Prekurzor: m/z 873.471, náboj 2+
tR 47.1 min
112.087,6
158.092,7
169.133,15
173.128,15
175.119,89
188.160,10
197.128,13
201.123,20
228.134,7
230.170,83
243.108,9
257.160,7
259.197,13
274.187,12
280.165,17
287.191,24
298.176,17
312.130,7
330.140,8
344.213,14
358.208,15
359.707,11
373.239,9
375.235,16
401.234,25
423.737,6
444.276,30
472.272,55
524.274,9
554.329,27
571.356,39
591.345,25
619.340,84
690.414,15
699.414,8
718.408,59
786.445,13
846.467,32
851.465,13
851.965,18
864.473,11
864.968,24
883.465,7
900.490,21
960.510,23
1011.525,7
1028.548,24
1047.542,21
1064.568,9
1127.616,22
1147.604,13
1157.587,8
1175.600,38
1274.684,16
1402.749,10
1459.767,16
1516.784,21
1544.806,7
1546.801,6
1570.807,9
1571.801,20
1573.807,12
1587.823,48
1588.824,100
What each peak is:
imm. R-NH3	112.087
y1-NH3	158.092
int(PV-CO)	169.133
int(VT-CO)	173.128
y1	175.119
int(PV)	197.128
int(VT)	201.123
int(VQ)	228.134
whole tag	230.170
int(QN)	243.108
y2-NH3	257.160
a1	259.197
y2	274.187
int(PVT-H2O)	280.165
b1	287.191
int(PVT)	298.176
int(QNS-H2O)	312.130
int(QNS)	330.140
b2	344.213
y3-NH3	358.208
a3	373.239
y3	375.235
b3	401.234
a4	444.276
b4	472.272
y5-NH3	554.329
y5	571.356
a5	591.345
b5	619.340
a6	690.414
y6	699.414
b6	718.408
y7	786.445
b7	846.467
prec-H2O^2	864.473
prec-NH3^2	864.968
y8-NH3	883.465
y8	900.490
b8	960.510
y9-NH3	1011.525
y9	1028.548
b9	1047.542
y10	1127.616
a10	1147.604
b10-H2O	1157.587
b10	1175.600
y11	1274.684
y13	1402.749
y14	1459.767
Suggested sequence: (+229.16)-GGGAFVQNSQPVTVR, near certain
Theoretical neutral mass: 1744.9423 Da; Matched intensity: 79%; Backbone bonds with an ion: 13 of 14; Measured neutral mass: 1744.927 Da; Order taken from the database: P11-V12

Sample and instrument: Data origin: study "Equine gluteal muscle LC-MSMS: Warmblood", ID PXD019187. Taxon: Equus caballus. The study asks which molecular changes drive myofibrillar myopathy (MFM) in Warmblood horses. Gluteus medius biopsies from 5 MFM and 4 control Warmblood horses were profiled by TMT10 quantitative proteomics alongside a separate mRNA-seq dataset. Peptides were generated by digestion with trypsin. Which instrument? Q Exactive HF.